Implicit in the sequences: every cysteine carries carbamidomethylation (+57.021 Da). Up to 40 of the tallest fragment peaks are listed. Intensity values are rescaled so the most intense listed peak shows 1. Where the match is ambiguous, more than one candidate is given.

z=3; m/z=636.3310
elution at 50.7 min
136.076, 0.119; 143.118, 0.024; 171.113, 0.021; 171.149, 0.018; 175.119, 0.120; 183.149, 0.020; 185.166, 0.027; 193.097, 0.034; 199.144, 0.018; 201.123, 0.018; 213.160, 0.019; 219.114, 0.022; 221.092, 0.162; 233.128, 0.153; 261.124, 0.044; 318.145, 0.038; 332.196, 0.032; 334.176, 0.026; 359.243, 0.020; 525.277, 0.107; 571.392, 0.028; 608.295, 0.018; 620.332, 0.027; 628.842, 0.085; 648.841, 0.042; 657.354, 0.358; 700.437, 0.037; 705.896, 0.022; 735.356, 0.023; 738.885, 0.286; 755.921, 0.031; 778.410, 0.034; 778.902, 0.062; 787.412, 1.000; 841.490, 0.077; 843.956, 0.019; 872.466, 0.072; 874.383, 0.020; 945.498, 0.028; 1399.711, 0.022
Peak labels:
y1 +R 175.119
y3 +LA 359.243
y5 +LV 571.392
y6 +E 700.437
y11²⁺ 628.842
y12²⁺ +G 657.354
y13²⁺ +Y 738.885
y14²⁺ +P 787.412
y14³⁺ 525.277
y15²⁺ +I 843.956
y16²⁺ +G 872.466
b2 +YG 221.092
b3 +I 334.176
y11-NH3²⁺ 620.332
y12-NH3²⁺ 648.841
y14-H2O²⁺ 778.410
y14-NH3²⁺ 778.902
a2 193.097
int(GI-CO) 143.118
int(GI) 171.113
int(LV-CO) 185.166
int(LV) 213.160
int(PY-CO) 233.128
int(PY) 261.124
int(PYG) 318.145
immonium Y 136.076
What it could be:
1. YGIPYGPGMRDELVLAR: 0.99
Mods: none; Theoretical neutral mass: 1905.9771 Da; Mass error: -3.1 ppm; Bonds covered: 10 of 16; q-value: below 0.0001; Taxon: Frankia alni

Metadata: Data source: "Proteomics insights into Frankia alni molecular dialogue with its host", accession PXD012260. Organism of origin: Frankia alni ACN14a. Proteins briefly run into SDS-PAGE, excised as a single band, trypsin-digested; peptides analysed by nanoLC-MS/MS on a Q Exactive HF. Experimental condition: strain: ACN14a. The sample was digested using trypsin.